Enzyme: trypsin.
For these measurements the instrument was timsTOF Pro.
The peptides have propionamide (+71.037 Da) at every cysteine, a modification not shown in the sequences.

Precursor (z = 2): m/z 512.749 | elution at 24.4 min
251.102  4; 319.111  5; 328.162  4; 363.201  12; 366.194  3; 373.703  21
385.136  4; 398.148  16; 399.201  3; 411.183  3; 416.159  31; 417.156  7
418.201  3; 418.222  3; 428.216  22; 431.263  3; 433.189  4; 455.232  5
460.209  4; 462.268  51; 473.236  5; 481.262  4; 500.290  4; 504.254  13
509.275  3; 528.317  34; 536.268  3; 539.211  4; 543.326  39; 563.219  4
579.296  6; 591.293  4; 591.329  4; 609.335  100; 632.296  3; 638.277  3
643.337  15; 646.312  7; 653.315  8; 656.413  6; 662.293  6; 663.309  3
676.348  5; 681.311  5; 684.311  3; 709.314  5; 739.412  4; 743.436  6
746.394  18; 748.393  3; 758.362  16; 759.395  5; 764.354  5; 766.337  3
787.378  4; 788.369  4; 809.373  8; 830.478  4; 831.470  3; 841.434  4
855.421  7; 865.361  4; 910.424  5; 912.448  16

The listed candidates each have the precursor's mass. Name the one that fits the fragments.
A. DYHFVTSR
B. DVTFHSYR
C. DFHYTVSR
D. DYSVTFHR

The answer is DYHFVTSR, option A. Count of matched b and y ions: 9 for A, 1 for B, 3 for C and 3 for D.

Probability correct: 99%
Peaks accounted for:
  251.102 a2
  363.201 y3
  373.703 y6^2
  398.148 b3-H2O
  416.159 b3
  455.232 y7^2
  462.268 y4
  563.219 b4
  591.329 y5-H2O
  609.335 y5
  662.293 b5
  746.394 y6
Further peaks fit a co-eluting peptide: LGPDDPNVAK [z=2] - y4 431.263, y5 528.317, y6 643.337, b7 709.314, y8 855.421, y9 912.448